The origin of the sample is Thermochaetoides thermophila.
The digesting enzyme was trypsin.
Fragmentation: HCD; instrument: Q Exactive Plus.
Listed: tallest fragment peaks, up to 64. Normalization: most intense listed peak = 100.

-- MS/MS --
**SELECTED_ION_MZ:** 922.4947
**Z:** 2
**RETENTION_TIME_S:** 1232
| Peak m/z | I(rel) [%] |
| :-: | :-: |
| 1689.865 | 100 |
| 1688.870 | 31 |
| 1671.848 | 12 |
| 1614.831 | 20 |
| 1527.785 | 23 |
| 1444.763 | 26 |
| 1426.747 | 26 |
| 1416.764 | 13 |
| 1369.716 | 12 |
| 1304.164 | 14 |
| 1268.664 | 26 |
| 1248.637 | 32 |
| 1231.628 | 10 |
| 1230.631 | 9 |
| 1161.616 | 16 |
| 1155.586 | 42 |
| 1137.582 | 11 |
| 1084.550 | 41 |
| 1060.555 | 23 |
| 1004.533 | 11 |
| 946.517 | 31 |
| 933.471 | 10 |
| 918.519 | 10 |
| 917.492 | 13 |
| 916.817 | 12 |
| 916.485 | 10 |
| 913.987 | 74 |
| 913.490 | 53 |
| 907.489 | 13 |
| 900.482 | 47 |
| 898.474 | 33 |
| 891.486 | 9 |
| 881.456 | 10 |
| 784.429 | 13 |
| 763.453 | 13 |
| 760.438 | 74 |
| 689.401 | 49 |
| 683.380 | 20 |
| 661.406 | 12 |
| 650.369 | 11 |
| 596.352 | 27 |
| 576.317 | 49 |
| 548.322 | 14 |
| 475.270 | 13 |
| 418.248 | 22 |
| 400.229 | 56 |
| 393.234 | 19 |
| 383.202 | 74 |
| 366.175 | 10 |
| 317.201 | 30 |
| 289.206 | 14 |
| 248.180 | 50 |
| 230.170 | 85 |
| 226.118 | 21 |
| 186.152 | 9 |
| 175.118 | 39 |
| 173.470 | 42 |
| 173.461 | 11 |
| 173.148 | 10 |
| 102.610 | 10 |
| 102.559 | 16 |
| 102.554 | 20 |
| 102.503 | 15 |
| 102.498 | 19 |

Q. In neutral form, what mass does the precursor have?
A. The expression (m/z − 1.00728) × 2 evaluates to 1842.975 Da.

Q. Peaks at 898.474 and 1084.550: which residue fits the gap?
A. Observed 186.076, residue mass 186.079, matched to tryptophan (W).

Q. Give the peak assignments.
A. 175.118 -> y(1)+, 400.229 -> y(3)+, 596.352 -> y(5)+, 683.380 -> y(6)+, 784.429 -> y(7)+, 898.474 -> y(8)+, 1084.550 -> y(9)+, 1155.586 -> y(10)+, 1268.664 -> y(11)+, 1369.716 -> y(12)+, 1426.747 -> y(13)+, 1527.785 -> y(14)+, 317.201 -> b(1)+, 418.248 -> b(2)+, 475.270 -> b(3)+, 576.317 -> b(4)+, 689.401 -> b(5)+, 760.438 -> b(6)+, 946.517 -> b(7)+, 1060.555 -> b(8)+, 1161.616 -> b(9)+, 1248.637 -> b(10)+, 1444.763 -> b(12)+, 383.202 -> y(3)-NH3+, 1137.582 -> y(10)-H2O+, 1230.631 -> b(10)-H2O+, 289.206 -> a(1)+, 548.322 -> a(4)+, 661.406 -> a(5)+, 918.519 -> a(7)+, 1416.764 -> a(12)+, 913.490 -> p-H2O++, 913.987 -> p-NH3++, 226.118 -> int PQ, 230.170 -> tag ion, 1231.628 -> b(10)-H2O+ isotope

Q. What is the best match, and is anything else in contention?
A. [TMT6plex]-STGTLAWNTSPVPQR (99%)

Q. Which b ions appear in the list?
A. b1, b2, b3, b4, b5, b6, b7, b8, b9, b10 and b12.

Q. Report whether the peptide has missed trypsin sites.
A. None were missed.